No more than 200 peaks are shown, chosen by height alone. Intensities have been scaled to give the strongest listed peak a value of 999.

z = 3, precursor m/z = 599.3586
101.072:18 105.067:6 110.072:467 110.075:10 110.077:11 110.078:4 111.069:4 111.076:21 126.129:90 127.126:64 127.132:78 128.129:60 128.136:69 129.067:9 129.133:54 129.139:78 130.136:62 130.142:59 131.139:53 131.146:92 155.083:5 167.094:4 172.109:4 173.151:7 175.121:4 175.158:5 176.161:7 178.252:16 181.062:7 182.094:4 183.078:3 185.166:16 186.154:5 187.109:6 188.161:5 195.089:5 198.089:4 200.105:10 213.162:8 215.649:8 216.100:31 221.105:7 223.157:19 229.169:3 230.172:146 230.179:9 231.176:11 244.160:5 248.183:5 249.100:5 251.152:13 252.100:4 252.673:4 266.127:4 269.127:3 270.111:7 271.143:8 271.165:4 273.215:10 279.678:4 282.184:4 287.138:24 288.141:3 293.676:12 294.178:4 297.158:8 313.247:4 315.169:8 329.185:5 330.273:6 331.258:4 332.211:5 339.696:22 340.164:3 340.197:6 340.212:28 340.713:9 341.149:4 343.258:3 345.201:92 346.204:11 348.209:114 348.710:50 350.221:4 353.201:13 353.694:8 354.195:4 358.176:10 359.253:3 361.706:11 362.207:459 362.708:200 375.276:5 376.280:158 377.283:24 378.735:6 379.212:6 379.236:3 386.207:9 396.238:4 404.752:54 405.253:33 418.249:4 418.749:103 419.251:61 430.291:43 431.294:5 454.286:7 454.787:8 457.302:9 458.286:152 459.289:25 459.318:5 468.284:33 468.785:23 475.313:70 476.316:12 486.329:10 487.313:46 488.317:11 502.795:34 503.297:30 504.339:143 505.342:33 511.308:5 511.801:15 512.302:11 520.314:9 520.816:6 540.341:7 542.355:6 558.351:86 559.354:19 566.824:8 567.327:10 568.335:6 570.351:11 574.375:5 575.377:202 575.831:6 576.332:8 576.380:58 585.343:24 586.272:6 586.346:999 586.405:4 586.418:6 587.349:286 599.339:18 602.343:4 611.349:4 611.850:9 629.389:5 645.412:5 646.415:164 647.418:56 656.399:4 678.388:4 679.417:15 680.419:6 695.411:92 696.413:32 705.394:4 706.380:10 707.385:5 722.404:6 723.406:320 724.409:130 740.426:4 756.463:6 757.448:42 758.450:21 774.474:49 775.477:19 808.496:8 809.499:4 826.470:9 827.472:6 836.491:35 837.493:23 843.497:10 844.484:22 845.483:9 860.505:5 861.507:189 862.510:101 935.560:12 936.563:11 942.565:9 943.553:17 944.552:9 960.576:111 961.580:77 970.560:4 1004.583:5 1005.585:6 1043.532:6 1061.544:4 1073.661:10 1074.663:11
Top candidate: [+229.1629]-DIQHIVSQAAQK[+229.1629] [99%]
Theoretical neutral mass: 1795.0358 Da; Mass error: +10.1 ppm; Bonds covered: 11 of 11; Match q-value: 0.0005; Neutral mass: 1795.054 Da; Stretches of unproven order: none
Identified fragments:
101.072	Imm-Q
110.072	Imm-H
126.129	reporter ion
127.126	reporter ion
127.132	reporter ion
128.129	reporter ion
128.136	reporter ion
129.133	reporter ion
129.139	reporter ion
130.136	reporter ion
130.142	reporter ion
131.139	reporter ion
131.146	reporter ion
172.109	int(QA-CO)
185.166	int(IV-CO)
187.109	int(VS)
198.089	int(SQ-H2O)
200.105	int(QA)
213.162	int(IV)
216.100	int(SQ)
223.157	int(HI-CO)
230.172	tag ion
231.176	tag ion M+1
244.160	y2-NH3++
251.152	int(HI)
252.673	y2++
266.127	int(QH)
269.127	int(SQA-H2O)
271.143	int(QAA)
279.678	y3-NH3++
287.138	int(SQA)
288.141	int(SQA) M+1
297.158	int(VSQ-H2O)
315.169	int(VSQ)
345.201	b1
346.204	b1 M+1
350.221	int(HIV)
353.201	b4-H2O++
353.694	b4-NH3++
354.195	b4-NH3++ M+1
358.176	int(SQAA)
359.253	y1-NH3
362.207	b4++
362.708	b4++ M+1
376.280	y1
377.283	y1 M+1
379.212	int(IQH)
386.207	int(VSQA)
418.749	b5++
419.251	b5++ M+1
430.291	a2
431.294	a2 M+1
458.286	b2
459.289	b2 M+1
468.284	b6++
468.785	b6++ M+1
486.329	y2-H2O
487.313	y2-NH3
488.317	y2-NH3 M+1
502.795	b7-H2O++
503.297	b7-H2O++ M+1
504.339	y2
505.342	y2 M+1
511.801	b7++
512.302	b7++ M+1
558.351	a3
559.354	a3 M+1
566.824	b8-H2O++
567.327	b8-H2O++ M+1
575.377	y3
575.831	b8++
576.332	b8++ M+1
576.380	y3 M+1
586.346	b3
587.349	b3 M+1
602.343	b9-H2O++
611.349	b9++
629.389	y4-NH3
646.415	y4
647.418	y4 M+1
695.411	a4
696.413	a4 M+1
705.394	b4-H2O
706.380	b4-NH3
707.385	b4-NH3 M+1
723.406	b4
724.409	b4 M+1
757.448	y5-NH3
758.450	y5-NH3 M+1
774.474	y5
775.477	y5 M+1
808.496	a5
809.499	a5 M+1
836.491	b5
837.493	b5 M+1
843.497	y6-H2O
844.484	y6-NH3
845.483	y6-NH3 M+1
861.507	y6
862.510	y6 M+1
935.560	b6
936.563	b6 M+1
942.565	y7-H2O
943.553	y7-NH3
944.552	y7-NH3 M+1
960.576	y7
961.580	y7 M+1
1004.583	b7-H2O
1073.661	y8
1074.663	y8 M+1

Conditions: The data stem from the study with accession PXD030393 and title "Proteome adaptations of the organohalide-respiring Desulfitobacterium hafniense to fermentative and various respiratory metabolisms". The sample was obtained from Desulfitobacterium hafniense DCB-2. enzyme=trypsin. Spectra from Orbitrap Fusion Lumos, fragmentation method HCD.